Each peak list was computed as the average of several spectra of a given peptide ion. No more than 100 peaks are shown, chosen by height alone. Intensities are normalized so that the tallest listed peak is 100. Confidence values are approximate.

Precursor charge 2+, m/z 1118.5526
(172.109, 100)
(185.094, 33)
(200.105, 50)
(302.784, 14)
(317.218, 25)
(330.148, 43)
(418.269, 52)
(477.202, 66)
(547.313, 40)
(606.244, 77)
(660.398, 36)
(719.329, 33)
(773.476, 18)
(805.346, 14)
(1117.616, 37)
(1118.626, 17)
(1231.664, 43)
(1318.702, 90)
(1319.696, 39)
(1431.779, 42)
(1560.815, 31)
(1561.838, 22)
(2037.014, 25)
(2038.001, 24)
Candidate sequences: {"(+57.02)-AAPSYEELSNSQELLETGIK": 0.95}
Chemical formula: C96H154N24O37; Theoretical neutral mass: 2235.0907 Da; Backbone bonds with an ion: 10 of 19; Protein: ATP synthase subunit beta (atpD, P0ABB4); Protein positions: 113-132; Species: Escherichia coli
Interpreted peaks: 172.109 is a2, 185.094 is int PS, 200.105 is b2, 317.218 is y3, 330.148 is int NSQ, 418.269 is y4, 477.202 is int PSYE, 547.313 is y5, 606.244 is int PSYEE, 660.398 is y6, 719.329 is int PSYEEL, 773.476 is y7, 805.346 is b7, 1231.664 is y11, 1318.702 is y12, 1319.696 is y12 iso1, 1431.779 is y13, 1560.815 is y14, 1561.838 is y14 iso1, 2037.014 is y18, 2038.001 is y18 iso1

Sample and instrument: This sample is of Escherichia coli origin. Fragmentation = HCD.